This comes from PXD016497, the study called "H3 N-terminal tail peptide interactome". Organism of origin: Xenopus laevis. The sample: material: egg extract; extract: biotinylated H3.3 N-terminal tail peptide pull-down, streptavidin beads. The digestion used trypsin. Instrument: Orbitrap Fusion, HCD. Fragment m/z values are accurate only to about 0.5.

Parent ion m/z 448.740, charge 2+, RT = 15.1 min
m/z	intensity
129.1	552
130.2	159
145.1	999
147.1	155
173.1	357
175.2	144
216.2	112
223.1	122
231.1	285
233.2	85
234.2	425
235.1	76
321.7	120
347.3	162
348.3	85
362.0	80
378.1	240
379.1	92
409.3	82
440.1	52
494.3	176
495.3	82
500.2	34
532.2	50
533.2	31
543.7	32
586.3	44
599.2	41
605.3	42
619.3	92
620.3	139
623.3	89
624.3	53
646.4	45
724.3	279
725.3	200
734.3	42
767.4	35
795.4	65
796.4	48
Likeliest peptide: TATEFISK, 99%
Modified residues: none
Elemental formula: C40H65N9O14
Bonds covered: 7 of 7
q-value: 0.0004
Measured neutral mass: 895.465 Da
Assigned peaks: 147.1 (y1) | 234.2 (y2) | 347.3 (y3) | 494.3 (y4) | 623.3 (y5) | 724.3 (y6) | 795.4 (y7) | 173.1 (b2) | 129.1 (y1-H2O) | 216.2 (y2-H2O) | 605.3 (y5-H2O) | 532.2 (b5-H2O) | 646.4 (b6-NH3) | 145.1 (a2)